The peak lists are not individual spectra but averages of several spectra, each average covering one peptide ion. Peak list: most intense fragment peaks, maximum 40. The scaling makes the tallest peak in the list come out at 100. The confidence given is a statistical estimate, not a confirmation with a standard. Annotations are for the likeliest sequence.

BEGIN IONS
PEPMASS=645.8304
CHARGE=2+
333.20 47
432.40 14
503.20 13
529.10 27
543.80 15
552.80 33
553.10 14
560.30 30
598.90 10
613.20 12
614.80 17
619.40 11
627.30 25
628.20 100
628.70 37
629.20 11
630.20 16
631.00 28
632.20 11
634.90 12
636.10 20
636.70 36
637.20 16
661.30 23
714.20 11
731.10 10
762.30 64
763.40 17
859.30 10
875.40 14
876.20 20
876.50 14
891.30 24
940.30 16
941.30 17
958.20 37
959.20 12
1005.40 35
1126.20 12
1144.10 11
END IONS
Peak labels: {"333.20": "y3 +SVK", "503.20": "y5 +AV", "560.30": "y6 +G", "661.30": "y7 +T", "762.30": "y8 +T", "891.30": "y9 +E", "1005.40": "y10 +N", "552.80": "y11++ +V", "529.10": "b5", "630.20": "b6 +T", "731.10": "b7 +T", "859.30": "b9 +GA", "958.20": "b10 +V", "543.80": "y11-H2O++", "613.20": "b6-NH3", "714.20": "b7-NH3", "940.30": "b10-H2O", "941.30": "b10-NH3", "636.70": "p-H2O++", "763.40": "y8 M+1", "959.20": "b10 M+1"}
Interpretation: ADVNETTGAVSVK - 99%
Modified residues: none; Calculated mass: 1289.6463 Da; Matched intensity: 56%; Bond coverage: 9 of 12; Species: Escherichia coli; Residues whose order the peaks leave open: A1-D2, S11-K13

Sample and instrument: Biological source: Escherichia coli. Fragment ions were generated by CID. The fragment scans are low resolution (about ±0.5 m/z).